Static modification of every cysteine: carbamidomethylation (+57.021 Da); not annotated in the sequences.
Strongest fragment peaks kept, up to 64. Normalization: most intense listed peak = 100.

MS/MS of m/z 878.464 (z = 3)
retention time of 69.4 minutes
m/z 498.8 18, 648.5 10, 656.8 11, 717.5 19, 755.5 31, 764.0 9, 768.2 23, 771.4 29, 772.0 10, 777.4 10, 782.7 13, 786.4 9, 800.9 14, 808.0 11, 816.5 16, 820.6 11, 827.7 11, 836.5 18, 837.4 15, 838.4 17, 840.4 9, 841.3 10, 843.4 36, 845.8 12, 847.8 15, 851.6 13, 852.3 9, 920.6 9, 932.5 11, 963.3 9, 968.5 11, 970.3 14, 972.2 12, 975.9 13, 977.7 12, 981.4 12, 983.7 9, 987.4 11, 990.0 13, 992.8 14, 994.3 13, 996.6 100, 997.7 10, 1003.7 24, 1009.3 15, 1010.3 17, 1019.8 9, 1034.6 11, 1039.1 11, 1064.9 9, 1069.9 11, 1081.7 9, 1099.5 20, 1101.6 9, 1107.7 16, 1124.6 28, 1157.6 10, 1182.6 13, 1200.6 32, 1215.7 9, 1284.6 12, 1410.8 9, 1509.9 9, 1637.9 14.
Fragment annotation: y7 (771.4), y9 (996.6), y9^2+ (498.8), y10 (1124.6), y13^2+ (717.5), y14^2+ (768.2), y18^2+ (990.0), b12 (1099.5), b13 (1200.6), b15 (1410.8), b16 (1509.9), b16^2+ (755.5), b17 (1637.9), b24^2+ (1215.7), b13-H2O (1182.6), y17^2+ or b19^2+ (932.5), b22^2+ or y21-H2O^2+ (1101.6), y9 iso1 (997.7)
Candidates:
#1 GSGLVGALDEAETPLVQPQPELEVGK, probability 0.90
Modifications: none
Formula: C115H189N29O41
Monoisotopic mass: 2632.3596 Da
Explained intensity: 41%
Bond coverage: 8 of 25
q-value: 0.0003
Observed mass: 2632.370 Da

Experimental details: Species in the dataset: Mus musculus and Rattus norvegicus. Conditions of this sample: material: brain membrane fraction; treatment: affinity purification with anti-CAC1E; method: Orbitrap Elite, CID top10. The digesting enzyme was trypsin. Fragmentation was done with CID. Fragment tolerance: 0.5 m/z.